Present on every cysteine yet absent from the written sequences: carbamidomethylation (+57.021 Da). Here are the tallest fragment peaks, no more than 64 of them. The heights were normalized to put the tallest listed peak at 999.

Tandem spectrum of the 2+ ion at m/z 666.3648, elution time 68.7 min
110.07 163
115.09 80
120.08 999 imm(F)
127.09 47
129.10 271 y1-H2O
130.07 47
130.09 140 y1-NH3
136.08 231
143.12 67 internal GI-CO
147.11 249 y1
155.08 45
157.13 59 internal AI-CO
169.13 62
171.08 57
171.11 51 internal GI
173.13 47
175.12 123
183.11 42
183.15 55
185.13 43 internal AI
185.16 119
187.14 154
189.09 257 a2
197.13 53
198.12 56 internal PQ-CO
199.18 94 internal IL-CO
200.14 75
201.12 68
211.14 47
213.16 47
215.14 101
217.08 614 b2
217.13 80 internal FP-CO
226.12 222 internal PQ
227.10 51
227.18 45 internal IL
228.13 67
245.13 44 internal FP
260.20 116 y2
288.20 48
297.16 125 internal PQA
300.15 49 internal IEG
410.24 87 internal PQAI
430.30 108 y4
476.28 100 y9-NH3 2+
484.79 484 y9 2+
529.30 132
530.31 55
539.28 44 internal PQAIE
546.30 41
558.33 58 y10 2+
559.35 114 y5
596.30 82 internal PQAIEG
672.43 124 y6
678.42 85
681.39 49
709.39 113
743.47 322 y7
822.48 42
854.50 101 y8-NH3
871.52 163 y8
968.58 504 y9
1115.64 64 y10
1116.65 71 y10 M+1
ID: SEFPQAIEGILK (prob. 99%)
Modifications: none
Elemental formula: C61H98N14O19
Calculated mass: 1330.7133 Da
Error: +1.3 ppm
Matched intensity: 72%
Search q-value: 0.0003

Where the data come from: Digestion: trypsin. Instrument and fragmentation method: Orbitrap Exploris 480, HCD.